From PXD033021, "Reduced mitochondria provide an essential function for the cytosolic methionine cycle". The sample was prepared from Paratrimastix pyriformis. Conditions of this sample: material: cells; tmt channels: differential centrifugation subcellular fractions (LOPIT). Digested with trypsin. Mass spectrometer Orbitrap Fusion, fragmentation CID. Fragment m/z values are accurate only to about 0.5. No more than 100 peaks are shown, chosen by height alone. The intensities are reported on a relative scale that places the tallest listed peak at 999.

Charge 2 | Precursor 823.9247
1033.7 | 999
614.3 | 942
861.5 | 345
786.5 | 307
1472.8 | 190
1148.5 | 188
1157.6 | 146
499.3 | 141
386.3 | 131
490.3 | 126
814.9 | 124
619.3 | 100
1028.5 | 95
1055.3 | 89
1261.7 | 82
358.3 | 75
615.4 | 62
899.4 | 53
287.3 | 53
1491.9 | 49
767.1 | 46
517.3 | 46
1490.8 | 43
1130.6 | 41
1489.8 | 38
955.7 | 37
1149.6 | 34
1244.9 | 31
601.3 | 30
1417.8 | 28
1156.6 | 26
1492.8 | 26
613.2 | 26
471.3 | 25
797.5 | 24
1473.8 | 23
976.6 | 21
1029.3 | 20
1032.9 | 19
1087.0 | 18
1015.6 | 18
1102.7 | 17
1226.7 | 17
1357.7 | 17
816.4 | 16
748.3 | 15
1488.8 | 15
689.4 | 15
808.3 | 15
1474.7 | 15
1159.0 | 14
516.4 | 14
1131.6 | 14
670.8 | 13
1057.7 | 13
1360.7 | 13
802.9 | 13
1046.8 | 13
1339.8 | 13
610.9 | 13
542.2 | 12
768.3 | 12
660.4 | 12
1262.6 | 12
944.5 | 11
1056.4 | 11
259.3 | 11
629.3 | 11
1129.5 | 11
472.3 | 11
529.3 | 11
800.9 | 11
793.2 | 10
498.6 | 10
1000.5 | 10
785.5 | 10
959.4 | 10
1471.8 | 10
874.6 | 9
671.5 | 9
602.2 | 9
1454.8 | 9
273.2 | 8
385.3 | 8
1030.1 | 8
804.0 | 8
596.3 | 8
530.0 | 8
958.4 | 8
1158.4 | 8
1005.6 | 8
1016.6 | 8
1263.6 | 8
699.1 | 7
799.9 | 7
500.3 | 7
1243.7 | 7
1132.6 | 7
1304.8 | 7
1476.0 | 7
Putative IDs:
1. (+229.16)-GVLN(+0.98)GDIEESIDR - 99%
PTMs: a TMT 6/10/11-plex tag on the N-terminus and deamidation on N4
Chemical formula: C66[13C]4H116N17[15N]O27
Calculated monoisotopic mass: 1645.8362 Da
Precursor mass error: -0.8 ppm
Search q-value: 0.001
Measured neutral mass: 1645.835 Da
Peak labels: 287.3 (b1) | 358.3 (a2) | 386.3 (b2) | 471.3 (a3) | 490.3 (y4) | 499.3 (b3) | 500.3 (b3 isotope) | 517.3 (y9(2+)) | 601.3 (y5-H2O) | 602.2 (y5-H2O isotope) | 614.3 (b4) | 615.4 (b4 isotope) | 619.3 (y5) | 786.5 (b6) | 814.9 (precursor-H2O(2+)) | 861.5 (y7) | 899.4 (b7) | 976.6 (y8) | 1028.5 (b8) | 1033.7 (y9) | 1130.6 (y10-H2O) | 1131.6 (y10-H2O isotope) | 1148.5 (y10) | 1149.6 (y10 isotope) | 1157.6 (b9) | 1244.9 (b10) | 1261.7 (y11) | 1262.6 (y11 isotope) | 1472.8 (b12) | 1473.8 (b12 isotope)